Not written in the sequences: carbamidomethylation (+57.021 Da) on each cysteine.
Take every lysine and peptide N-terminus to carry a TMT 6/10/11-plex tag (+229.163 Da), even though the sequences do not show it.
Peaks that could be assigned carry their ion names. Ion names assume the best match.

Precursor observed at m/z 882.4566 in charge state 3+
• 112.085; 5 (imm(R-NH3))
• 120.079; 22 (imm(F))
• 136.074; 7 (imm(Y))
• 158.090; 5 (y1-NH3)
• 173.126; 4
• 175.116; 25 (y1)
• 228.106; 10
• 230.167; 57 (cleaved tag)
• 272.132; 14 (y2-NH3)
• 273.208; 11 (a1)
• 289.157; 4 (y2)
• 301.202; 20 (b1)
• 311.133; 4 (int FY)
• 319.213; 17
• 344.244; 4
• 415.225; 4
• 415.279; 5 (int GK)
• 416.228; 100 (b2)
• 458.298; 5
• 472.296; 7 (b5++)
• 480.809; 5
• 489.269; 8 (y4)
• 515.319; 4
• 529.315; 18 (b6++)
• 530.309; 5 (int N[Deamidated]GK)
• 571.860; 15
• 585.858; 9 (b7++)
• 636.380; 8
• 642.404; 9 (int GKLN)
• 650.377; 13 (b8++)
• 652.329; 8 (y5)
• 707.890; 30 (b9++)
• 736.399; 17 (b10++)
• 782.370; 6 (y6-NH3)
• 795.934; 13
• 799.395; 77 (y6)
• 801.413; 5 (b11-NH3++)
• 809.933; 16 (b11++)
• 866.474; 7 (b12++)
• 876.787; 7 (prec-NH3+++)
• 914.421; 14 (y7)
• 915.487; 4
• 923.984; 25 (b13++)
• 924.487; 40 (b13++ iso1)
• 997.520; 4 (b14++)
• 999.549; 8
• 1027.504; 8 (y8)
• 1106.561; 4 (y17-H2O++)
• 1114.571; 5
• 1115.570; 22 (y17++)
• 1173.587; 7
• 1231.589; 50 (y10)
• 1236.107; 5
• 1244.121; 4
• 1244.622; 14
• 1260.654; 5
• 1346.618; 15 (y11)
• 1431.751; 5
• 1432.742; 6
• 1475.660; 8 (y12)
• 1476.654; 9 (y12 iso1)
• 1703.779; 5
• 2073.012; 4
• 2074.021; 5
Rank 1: AN[Deamidated]GKLNLEDGFLDFYSINR 0.99
Mods: deamidation on N2
Molecular formula: C114[13C]8H187N27[15N]2O36
Calculated monoisotopic mass: 2644.3903 Da
Error: -16.0 ppm
Backbone bonds with an ion: 15 of 18
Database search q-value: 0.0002
From protein: Protocadherin Fat 3 (Fat3, Q8BNA6)
Residues: 701-719
Protein's organism: Mus musculus
Neutral mass: 2644.348 Da

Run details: Organism of origin: Mus musculus. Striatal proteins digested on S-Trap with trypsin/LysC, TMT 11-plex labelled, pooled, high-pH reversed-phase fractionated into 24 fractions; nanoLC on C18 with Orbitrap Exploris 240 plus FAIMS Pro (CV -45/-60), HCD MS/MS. Digested with trypsin. Recorded with HCD fragmentation (instrument: Orbitrap Exploris 240).